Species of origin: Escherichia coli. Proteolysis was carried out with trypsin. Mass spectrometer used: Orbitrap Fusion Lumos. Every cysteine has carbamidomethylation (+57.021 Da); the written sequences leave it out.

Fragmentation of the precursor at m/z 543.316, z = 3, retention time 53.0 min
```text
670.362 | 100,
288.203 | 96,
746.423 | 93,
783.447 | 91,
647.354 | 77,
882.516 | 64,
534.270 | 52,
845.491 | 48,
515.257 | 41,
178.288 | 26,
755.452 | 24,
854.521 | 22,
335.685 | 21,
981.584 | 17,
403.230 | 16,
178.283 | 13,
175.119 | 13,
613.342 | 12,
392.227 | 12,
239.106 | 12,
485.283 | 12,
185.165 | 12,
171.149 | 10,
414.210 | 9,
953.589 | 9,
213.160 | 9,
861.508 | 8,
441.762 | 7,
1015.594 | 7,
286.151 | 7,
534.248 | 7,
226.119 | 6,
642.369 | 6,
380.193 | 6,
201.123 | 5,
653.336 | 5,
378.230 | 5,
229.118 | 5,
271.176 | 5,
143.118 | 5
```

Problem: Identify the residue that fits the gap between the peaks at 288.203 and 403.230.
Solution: That is a gap of 115.027, so it matches aspartate (D) (residue mass 115.027).

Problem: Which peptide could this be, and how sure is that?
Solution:
* RQSLQGLVVLMDIR - confident

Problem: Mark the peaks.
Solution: 175.119 is y1, 185.165 is int LV-CO, 201.123 is int SL, 213.160 is int LV, 229.118 is int DI, 271.176 is y2-NH3, 288.203 is y2, 335.685 is b6 2+, 392.227 is b7 2+, 403.230 is y3, 441.762 is b8 2+, 485.283 is b4, 534.270 is y4, 613.342 is b5, 642.369 is a6, 647.354 is y5, 653.336 is b6-NH3, 670.362 is b6, 746.423 is y6, 755.452 is a7, 783.447 is b7, 845.491 is y7, 854.521 is a8, 882.516 is b8, 953.589 is a9, 981.584 is b9, 1015.594 is y9

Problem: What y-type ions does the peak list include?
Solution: y1, y2, y3, y4, y5, y6, y7 and y9.

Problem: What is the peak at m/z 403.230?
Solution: The peak at m/z 403.230 is y3: the last 3 residues (DIR), charge 1+.

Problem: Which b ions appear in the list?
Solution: b4, b5, b6, b7, b8 and b9.